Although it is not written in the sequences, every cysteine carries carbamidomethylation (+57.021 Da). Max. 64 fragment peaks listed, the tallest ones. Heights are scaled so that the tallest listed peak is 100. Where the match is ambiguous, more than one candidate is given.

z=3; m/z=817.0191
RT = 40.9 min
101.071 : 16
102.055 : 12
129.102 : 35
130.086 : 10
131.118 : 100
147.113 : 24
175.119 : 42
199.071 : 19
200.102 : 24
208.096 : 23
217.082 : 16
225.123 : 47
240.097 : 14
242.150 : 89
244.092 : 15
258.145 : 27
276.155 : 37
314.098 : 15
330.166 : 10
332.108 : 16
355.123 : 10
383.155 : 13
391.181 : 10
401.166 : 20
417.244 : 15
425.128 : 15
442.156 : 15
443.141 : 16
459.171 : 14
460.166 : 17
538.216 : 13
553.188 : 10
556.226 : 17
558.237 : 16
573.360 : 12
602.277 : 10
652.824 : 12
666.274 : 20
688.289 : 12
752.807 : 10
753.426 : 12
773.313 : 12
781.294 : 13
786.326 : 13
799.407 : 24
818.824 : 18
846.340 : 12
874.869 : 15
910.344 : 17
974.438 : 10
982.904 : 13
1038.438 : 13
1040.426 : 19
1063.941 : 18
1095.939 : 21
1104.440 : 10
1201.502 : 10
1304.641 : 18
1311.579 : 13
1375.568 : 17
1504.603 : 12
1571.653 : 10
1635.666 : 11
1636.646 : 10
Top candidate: LQQDSEIMESSYKEDQM[Oxidation]DEK
Conf.: confident
Monoisotopic mass: 2448.0309 Da; Precursor mass error: +1.9 ppm; Intensity explained: 51%; Cleavages seen: 15 of 19; Protein match: GPI-anchor transamidase (PIGK, Q92643); Precursor neutral mass: 2448.035 Da; Order taken from the database: L1-Q2, S5-E6, I7-M8
Ions assigned: y1 +K 147.113, y2 +E 276.155, y3 +D 391.181, y4 +M[Oxidation] 538.216, y5 +Q 666.274, y6 +D 781.294, y7 +E 910.344, y8 +K 1038.438, y9 +Y 1201.502, y11 +SS 1375.568, y11++ 688.289, y12 +E 1504.603, y12++ 752.807, y14++ +IM 874.869, y16++ +SE 982.904, y17++ +D 1040.426, y18++ +Q 1104.440, b2 +LQ 242.150, y1-H2O 129.102, y1-NH3 130.086, y2-H2O 258.145, y5-CH4SO 602.277, y7-CH4SO 846.340, y8-CH4SO 974.438, y13-CH4SO 1571.653, y18-NH3++ 1095.939, b2-NH3 225.123, int(DSE-H2O) 314.098, int(SEI) 330.166, int(DSE) 332.108, int(QDSE) 460.166, Q immonium 101.071, E immonium 102.055

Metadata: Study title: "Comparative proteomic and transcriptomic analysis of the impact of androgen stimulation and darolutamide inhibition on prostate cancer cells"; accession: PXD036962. The sample derives from Homo sapiens. Experimental condition: strain: VCaP; material: prostate cancer cell line. The protease here was trypsin. MS/MS on Q Exactive Plus, fragmentation by HCD.